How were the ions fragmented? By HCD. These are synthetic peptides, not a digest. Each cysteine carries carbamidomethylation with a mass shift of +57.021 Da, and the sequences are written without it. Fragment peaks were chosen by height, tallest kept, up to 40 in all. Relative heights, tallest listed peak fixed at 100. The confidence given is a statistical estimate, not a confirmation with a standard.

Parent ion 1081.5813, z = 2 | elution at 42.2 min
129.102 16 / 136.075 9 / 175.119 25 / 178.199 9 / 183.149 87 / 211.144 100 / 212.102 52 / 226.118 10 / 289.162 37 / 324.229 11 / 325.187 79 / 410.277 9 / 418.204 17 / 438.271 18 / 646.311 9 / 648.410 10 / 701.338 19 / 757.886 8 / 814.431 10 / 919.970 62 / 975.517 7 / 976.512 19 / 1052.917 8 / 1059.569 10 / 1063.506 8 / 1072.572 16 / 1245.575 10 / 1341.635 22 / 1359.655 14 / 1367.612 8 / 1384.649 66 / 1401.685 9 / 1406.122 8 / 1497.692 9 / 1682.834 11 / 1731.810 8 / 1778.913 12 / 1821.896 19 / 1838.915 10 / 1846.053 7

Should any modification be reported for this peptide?
None.

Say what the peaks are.
175.119  y1
289.162  y2
418.204  y3
646.311  y5
1401.685  y12
701.338  y12^2
757.886  y13^2
814.431  y14^2
1838.915  y16
919.970  y16^2
976.512  y17^2
211.144  b2
324.229  b3
648.410  b6
1384.649  y12-17
1821.896  y16-17
183.149  a2
1072.572  parent-18^2
212.102  internal-PN
226.118  internal-PQ
325.187  internal-IPN
438.271  internal-IIPN

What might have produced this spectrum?
PIIPNLLPQSTGREVEENR
Estimated confidence: very strong, 99%
Also possible: nothing close

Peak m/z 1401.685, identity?
m/z 1401.685, ion y12, the last 12 residues (PQSTGREVEENR), charge 1+.

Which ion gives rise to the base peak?
That's b2 at m/z 211.144, in other words the first 2 residues (PI), charge 1+.